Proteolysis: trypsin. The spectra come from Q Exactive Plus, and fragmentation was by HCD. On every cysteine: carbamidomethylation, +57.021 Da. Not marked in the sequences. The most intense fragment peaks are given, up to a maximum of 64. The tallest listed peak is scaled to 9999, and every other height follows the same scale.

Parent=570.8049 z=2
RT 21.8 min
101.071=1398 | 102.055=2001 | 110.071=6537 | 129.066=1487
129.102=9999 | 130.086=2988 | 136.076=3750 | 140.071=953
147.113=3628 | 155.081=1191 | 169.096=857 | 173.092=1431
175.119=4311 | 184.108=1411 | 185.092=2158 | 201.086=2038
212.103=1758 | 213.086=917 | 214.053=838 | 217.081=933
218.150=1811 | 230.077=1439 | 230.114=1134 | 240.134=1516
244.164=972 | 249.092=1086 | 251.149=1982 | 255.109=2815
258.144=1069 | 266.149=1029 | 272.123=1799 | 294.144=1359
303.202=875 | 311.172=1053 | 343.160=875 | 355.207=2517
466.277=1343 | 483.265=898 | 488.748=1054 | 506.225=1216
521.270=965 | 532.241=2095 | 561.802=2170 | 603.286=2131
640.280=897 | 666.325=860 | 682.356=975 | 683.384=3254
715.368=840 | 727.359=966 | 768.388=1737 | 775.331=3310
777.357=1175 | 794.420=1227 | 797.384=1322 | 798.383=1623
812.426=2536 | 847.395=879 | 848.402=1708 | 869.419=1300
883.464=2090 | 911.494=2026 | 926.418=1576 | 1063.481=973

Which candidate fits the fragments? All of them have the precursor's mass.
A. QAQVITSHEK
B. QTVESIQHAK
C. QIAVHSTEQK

The answer is B.

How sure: 99%
Marked peaks: {"101.071": "a_1", "102.055": "imm. E", "110.071": "imm. H", "129.102": "y_1-H2O", "130.086": "y_1-NH3", "147.113": "y_1", "212.103": "b_2-H2O", "213.086": "b_2-NH3", "218.150": "y_2", "230.114": "b_2", "311.172": "b_3-H2O", "355.207": "y_3", "483.265": "y_4", "488.748": "b_9-H2O 2+", "561.802": "parent-H2O 2+", "683.384": "y_6", "768.388": "b_7-H2O", "794.420": "y_7-H2O", "812.426": "y_7", "911.494": "y_8"}